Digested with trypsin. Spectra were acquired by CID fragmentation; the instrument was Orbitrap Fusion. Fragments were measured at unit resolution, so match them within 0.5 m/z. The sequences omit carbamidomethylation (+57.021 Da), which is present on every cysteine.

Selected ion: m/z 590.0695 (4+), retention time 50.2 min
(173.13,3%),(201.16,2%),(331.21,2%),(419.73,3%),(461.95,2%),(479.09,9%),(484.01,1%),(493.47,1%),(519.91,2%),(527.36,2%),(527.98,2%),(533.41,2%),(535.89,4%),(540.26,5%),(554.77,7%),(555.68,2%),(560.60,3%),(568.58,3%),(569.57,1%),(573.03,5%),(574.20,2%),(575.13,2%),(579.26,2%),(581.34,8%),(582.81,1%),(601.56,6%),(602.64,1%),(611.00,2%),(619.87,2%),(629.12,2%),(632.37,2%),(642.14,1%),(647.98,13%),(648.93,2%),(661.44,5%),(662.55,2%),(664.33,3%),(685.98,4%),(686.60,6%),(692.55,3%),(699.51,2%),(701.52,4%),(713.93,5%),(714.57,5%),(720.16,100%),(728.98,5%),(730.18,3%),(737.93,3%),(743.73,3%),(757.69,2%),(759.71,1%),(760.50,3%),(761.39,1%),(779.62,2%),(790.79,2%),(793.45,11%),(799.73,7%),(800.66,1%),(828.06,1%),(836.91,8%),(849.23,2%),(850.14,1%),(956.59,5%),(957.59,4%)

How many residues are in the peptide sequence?
20 residues.

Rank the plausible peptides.
SLTDQRVWDHYPVVSDKLAK (near certain, 99%)

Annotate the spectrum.
- 720.16: y18 3+
- 647.98: y16 3+
- 479.09: y9 2+
- 686.60: y12 2+
- 661.44: y6
- 956.59: y9
- 957.59: y9 isotope
- 760.50: y7
- 173.13: a2
- 662.55: y6 isotope
- 761.39: y7 isotope

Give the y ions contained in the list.
y6, y7, y9, y12, y16 and y18.

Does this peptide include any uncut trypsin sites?
2, after R6 and K17.